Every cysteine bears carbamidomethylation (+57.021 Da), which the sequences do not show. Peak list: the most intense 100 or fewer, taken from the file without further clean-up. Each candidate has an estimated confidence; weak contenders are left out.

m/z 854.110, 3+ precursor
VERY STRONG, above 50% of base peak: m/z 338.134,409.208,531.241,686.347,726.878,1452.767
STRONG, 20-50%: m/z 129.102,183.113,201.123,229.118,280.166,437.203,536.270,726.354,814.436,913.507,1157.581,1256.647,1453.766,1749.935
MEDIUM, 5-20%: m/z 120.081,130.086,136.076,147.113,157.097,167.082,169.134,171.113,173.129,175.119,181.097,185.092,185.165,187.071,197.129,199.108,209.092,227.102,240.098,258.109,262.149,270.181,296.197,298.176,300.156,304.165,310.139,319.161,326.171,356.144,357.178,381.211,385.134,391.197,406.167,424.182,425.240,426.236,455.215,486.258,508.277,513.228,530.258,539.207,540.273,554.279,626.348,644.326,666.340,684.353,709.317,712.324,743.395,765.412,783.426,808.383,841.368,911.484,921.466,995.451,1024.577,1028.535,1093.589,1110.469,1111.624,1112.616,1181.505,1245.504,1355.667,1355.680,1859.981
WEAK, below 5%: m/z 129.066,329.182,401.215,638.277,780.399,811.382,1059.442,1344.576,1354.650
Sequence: EPEVVEQPSIPVVEDVKPTSPER - 99%
Theoretical neutral mass: 2559.3068 Da
Cleavages seen: 16 of 22
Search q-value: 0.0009
Source protein: Muscle-specific protein 300 kDa isoform X1 (LOC118265080, A0A9R0F4L3)
Species: Spodoptera frugiperda
Neutral mass: 2559.308 Da
Residues the ladder does not order: E1-P2, E6-Q7, P8-S9, P11-V12, P18-S20
Matched peaks: internal-PS-CO at 157.097, internal-PS-H2O at 167.082, internal-PV-CO at 169.134, internal-SI-CO at 173.129, y1 at 175.119, internal-SI-H2O at 183.113, internal-PS at 185.092, internal-PV at 197.129, a2 at 199.108, internal-SI at 201.123, b2-H2O at 209.092, b2 at 227.102, internal-EV at 229.118, internal-EQ-H2O at 240.098, internal-EQ at 258.109, internal-PSI-H2O at 280.166, internal-PVV at 296.197, internal-PSI at 298.176, y2 at 304.165, internal-PEV at 326.171, b3-H2O at 338.134, b3 at 356.144, internal-VEQ at 357.178, y3 at 401.215, internal-PEVV at 425.240, internal-QPSI at 426.236, b4-H2O at 437.203, b4 at 455.215, b5-H2O at 536.270, b5 at 554.279, y6 at 686.347, y13²⁺ at 726.878, y14²⁺ at 783.426, b7 at 811.382, y7 at 814.436, y8 at 913.507, b9 at 995.451, y9 at 1028.535, y10 at 1157.581, y11 at 1256.647, y13 at 1452.767, y13+i at 1453.766, y16 at 1749.935, y17-H2O at 1859.981

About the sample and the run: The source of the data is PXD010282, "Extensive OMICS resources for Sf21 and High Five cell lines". The study's record names Spodoptera frugiperda and Trichoplusia ni. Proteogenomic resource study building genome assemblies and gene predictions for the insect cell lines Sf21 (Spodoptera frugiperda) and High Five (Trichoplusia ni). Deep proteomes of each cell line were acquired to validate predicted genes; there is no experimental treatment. Conditions of this sample: strain: Sf21; material: cells; extract: tryptic peptides, high pH reversed-phase prefractionated; method: MaxQuant Andromeda peak list, HCD FTMS. The protein sample was treated with trypsin for digestion. Peaks come from MaxQuant's processed lists, in which most multiply charged fragments are given as 1+.